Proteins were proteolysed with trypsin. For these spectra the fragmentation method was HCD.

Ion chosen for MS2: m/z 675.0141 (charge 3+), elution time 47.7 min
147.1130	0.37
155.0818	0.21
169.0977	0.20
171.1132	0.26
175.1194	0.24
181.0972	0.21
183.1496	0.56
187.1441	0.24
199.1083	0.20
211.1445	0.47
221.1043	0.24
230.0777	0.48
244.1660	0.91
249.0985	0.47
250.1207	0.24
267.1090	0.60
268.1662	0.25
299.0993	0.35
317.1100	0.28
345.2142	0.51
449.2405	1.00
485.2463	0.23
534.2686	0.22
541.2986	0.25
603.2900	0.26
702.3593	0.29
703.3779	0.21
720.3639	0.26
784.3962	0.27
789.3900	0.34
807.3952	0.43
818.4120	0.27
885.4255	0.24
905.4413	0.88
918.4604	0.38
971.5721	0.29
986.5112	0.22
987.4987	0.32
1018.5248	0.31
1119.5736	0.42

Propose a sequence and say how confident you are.
EHPGLSVSPTLSDNMLTPK
Certainty: 99%

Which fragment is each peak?
ion	m/z
y1	147.1130
int(PG)	155.0818
int(GL)	171.1132
int(PT-18)	181.0972
int(PT)	199.1083
int(DN)	230.0777
y2	244.1660
b2-18	249.0985
b2	267.1090
int(PGL)	268.1662
int(SDN-18)	299.0993
int(SDN)	317.1100
y3	345.2142
b5	534.2686
int(PGLSVS)	541.2986
b6-18	603.2900
b7-18	702.3593
y6	703.3779
b7	720.3639
b8-18	789.3900
b8	807.3952
y7	818.4120
y8	905.4413
b10-18	987.4987
y9	1018.5248
y10	1119.5736

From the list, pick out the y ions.
y1, y2, y3, y6, y7, y8, y9 and y10.

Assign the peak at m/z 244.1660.
m/z 244.1660 is identified as y2, representing the last 2 residues (PK), charge 1+.

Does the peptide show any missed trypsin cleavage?
It has none.

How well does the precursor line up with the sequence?
The expected m/z is 675.0103, making the error +5.6 ppm.